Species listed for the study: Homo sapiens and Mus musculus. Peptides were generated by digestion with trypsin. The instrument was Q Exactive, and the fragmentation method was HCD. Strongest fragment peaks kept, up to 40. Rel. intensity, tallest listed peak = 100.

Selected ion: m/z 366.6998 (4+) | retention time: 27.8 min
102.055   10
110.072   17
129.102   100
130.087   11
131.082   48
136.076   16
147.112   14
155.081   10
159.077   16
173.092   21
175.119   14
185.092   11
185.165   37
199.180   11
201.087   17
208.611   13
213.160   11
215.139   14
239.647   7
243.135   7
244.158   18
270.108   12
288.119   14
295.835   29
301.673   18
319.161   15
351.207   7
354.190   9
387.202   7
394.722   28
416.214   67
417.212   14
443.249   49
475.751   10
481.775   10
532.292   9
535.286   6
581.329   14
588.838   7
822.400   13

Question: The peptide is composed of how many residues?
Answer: Length: 13 residues.

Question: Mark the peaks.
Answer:
- 147.112: y1
- 319.161: y3
- 416.214: y4
- 208.611: y4(2+)
- 354.190: y6(2+)
- 822.400: y7
- 475.751: y8(2+)
- 532.292: y9(2+)
- 588.838: y10(2+)
- 159.077: b2
- 288.119: b3
- 129.102: y1-18
- 130.087: y1-17
- 270.108: b3-18
- 131.082: a2
- 535.286: int(KDYK)
- 102.055: immonium E
- 136.076: immonium Y

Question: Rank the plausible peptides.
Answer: SAELLKDYKPGDK (firm, 99%)

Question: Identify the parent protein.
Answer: Unconventional myosin-Va (MYO5A, Q9Y4I1, Homo sapiens), residues 24 to 36 (not unique: other genes encoding it, 1).